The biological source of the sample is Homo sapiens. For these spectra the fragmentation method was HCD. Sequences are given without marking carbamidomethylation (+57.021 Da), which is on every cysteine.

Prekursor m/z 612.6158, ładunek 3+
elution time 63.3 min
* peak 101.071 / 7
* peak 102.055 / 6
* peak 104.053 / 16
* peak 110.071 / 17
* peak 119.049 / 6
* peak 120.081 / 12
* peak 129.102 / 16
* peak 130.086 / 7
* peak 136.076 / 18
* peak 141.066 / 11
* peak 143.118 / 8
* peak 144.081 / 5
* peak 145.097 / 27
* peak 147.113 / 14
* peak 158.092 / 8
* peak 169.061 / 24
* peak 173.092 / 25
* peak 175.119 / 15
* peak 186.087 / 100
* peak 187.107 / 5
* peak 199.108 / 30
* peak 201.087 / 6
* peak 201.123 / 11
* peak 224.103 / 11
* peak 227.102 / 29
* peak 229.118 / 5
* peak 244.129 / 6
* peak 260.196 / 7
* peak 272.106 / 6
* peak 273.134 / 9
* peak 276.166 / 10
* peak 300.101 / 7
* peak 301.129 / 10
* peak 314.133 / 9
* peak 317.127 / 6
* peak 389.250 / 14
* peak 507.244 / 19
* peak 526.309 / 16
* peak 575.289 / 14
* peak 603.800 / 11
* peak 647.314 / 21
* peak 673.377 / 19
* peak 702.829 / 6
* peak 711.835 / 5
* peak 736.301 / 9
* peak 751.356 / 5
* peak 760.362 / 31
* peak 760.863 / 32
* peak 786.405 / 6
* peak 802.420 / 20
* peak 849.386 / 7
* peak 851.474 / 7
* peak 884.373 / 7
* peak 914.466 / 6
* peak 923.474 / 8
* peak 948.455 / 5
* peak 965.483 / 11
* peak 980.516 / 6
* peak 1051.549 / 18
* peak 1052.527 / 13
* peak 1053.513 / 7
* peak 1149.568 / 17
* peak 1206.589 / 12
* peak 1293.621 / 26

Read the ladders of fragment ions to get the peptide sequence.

The neutral mass calculated from the precursor m/z 612.6158 and charge 3+ is 1834.826 Da.

y ladder from the C-terminus, baseline water + proton = 19.018:
y1 175.119: +156.101 = R
y2 276.166: +101.047 = T
y3 389.250: +113.084 = L/I
y4 526.309: +137.059 = H
y5 673.377: +147.068 = F
y6 802.420: +129.043 = E
y7 965.483: +163.063 = Y
y9 1149.568: +184.085 = a gap, perhaps P + S
y10 1206.589: +57.021 = G
y11 1293.621: +87.032 = S
Remainder from the last y ion to MH+: 542.21 = an unresolved gap

From a start of one proton (1.007), the b ions read from the N-terminal end:
b2 186.087: +185.080 = a gap, perhaps A + N, or G + Q
b3 317.127: +131.040 = M

b 317.127 plus y 1293.621 differs from the neutral mass plus two protons by 226.09 = a gap, perhaps E + P

Result: (185.080 Da)M(226.09 Da)SG(184.085 Da)YEFHLTR, incomplete where a mass is shown. Mass does not tell L from I, so L stands for either.

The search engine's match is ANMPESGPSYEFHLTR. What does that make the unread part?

AN weighs 185.080, for the gap of 185.080.
PE weighs 226.095, for the gap of 226.09.
PS weighs 184.085, for the gap of 184.085.
Peptide mass: 1834.831 Da (calculated).

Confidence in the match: confident
Ions assigned: {"175.119": "y(1)", "276.166": "y(2)", "389.250": "y(3)", "526.309": "y(4)", "673.377": "y(5)", "802.420": "y(6)", "965.483": "y(7)", "1149.568": "y(9)", "575.289": "y(9)^2", "1206.589": "y(10)", "603.800": "y(10)^2", "1293.621": "y(11)", "647.314": "y(11)^2", "711.835": "y(12)^2", "760.362": "y(13)^2", "507.244": "y(13)^3", "186.087": "b(2)", "317.127": "b(3)", "948.455": "y(7)-NH3", "702.829": "y(12)-H2O^2", "751.356": "y(13)-H2O^2", "169.061": "b(2)-NH3", "300.101": "b(3)-NH3", "158.092": "a(2)", "199.108": "internal-PE-CO", "227.102": "internal-PE", "314.133": "internal-PES", "102.055": "imm E", "104.053": "imm M", "110.071": "imm H", "120.081": "imm F", "136.076": "imm Y", "760.863": "y(13)^2 13C"}